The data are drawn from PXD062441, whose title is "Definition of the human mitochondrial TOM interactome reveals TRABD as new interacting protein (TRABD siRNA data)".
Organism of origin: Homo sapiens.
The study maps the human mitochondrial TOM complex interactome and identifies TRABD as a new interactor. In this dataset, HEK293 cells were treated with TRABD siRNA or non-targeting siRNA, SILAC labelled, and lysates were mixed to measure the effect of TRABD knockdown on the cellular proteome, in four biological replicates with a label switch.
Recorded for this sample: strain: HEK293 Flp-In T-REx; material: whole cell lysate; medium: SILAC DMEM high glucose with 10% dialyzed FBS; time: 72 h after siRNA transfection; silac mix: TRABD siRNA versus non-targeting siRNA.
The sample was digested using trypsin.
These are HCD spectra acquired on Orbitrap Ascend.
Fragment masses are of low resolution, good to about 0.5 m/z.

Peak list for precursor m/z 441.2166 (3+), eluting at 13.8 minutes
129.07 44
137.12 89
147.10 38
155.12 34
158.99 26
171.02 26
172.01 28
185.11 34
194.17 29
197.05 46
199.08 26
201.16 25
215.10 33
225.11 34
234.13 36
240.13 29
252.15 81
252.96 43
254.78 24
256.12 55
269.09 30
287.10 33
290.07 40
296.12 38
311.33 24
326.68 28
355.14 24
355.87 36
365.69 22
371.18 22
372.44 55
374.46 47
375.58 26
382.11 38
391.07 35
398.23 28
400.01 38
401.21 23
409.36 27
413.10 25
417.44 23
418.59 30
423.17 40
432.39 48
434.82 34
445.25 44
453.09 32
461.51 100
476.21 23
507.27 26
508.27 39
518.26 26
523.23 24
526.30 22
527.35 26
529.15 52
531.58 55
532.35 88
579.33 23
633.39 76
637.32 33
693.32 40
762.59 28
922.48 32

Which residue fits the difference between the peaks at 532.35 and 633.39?
The peaks are 101.04 apart, matching threonine (T) with residue mass 101.05.

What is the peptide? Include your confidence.
1) NGDIC[Carbamidomethyl]ETSGK[Label:13C(6)15N(2)]PK[Label:13C(6)15N(2)]: 0.99

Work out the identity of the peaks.
137.12 (y1-H2O); 155.12 (y1); 172.01 (b2); 234.13 (y2-H2O); 252.15 (y2); 269.09 (b3-H2O); 287.10 (b3); 371.18 (y3-NH3); 382.11 (y7(2+) or b4-H2O); 445.25 (y4); 518.26 (y9(2+)); 532.35 (y5); 633.39 (y6); 922.48 (y8)

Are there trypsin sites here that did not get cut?
No site was missed.

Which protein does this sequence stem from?
Survival motor neuron protein (SMN1, Q16637), residues 56 to 67.

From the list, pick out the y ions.
y1, y2, y4, y5, y6, y8 and y9.